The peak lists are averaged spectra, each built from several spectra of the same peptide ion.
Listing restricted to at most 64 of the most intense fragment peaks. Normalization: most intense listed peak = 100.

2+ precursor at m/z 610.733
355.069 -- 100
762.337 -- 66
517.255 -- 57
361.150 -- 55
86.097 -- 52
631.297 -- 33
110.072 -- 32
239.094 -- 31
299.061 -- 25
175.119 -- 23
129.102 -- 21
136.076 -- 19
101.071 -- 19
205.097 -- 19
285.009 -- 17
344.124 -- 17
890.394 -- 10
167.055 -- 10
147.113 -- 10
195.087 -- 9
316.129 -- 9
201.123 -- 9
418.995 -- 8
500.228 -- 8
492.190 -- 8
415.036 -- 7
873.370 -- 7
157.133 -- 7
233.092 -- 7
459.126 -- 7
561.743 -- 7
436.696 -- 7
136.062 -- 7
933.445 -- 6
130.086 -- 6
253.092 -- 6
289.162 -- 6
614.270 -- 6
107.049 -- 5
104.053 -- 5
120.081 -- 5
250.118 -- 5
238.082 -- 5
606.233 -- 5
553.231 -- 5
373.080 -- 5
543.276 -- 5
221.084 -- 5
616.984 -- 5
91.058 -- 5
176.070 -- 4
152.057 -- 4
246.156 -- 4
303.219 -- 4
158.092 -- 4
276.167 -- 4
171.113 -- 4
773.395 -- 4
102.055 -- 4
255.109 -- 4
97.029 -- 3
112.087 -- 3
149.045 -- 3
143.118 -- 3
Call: S[+79.9663]YQMNPMNR (confidence 99%)
Formula: C46H74N15O18PS2 | Calculated monoisotopic mass: 1219.4515 Da | Explained intensity: 41% | Backbone bonds with an ion: 6 of 8 | From protein: Delta-aminolevulinic acid dehydratase (hemB, P0ACB2)
Annotated peaks: {"101.071": "imm(Q)", "104.053": "imm(M)", "112.087": "imm(R-NH3)", "136.076": "imm(Y)", "158.092": "y1-NH3", "175.119": "y1", "233.092": "b2-H3PO4", "289.162": "y2", "361.150": "b3-H3PO4", "459.126": "b3", "492.190": "b4-H3PO4", "500.228": "y4-NH3", "517.255": "y4", "561.743": "parent-H3PO4²⁺", "606.233": "b5-H3PO4", "614.270": "y5-NH3", "631.297": "y5", "762.337": "y6", "873.370": "y7-NH3", "890.394": "y7"}

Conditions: organism=Escherichia coli. Peptides were fragmented with HCD.